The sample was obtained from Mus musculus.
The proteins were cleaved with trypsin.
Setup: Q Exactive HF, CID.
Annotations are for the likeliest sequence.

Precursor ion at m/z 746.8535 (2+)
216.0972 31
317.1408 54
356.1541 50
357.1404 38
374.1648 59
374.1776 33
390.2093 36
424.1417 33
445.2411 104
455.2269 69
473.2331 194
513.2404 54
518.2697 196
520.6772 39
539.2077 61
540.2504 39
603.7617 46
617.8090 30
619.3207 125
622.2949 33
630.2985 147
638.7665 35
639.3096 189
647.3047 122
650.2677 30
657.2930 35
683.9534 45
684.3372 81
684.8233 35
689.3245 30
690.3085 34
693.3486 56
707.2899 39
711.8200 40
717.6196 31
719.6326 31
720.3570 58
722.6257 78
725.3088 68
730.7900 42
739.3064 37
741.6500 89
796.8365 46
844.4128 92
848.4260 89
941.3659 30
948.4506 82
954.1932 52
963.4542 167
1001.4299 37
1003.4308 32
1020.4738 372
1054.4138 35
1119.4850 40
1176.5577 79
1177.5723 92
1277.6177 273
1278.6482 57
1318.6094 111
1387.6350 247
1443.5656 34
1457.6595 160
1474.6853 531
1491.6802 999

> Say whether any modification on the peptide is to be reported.
No modification to report.

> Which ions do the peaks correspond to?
[(390.21, "y3"), (518.27, "y4"), (619.32, "y5"), (720.36, "y6"), (848.43, "y7"), (963.45, "y8"), (1020.47, "y9"), (1176.56, "y11"), (1277.62, "y12"), (639.31, "y12(2+)"), (216.10, "b2"), (317.14, "b3"), (374.16, "b4"), (473.23, "b5"), (1318.61, "b13"), (1003.43, "y9-NH3"), (630.30, "y12-H2O(2+)"), (1387.64, "y13-H2O"), (356.15, "b4-H2O"), (357.14, "b4-NH3"), (455.23, "b5-H2O"), (513.24, "b6-NH3"), (445.24, "a5")]

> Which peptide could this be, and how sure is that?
{"SQTGVGDQTTQNTR": "99%"}

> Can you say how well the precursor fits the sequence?
The theoretical value, m/z 746.8530, yields a relative error of +0.7 ppm.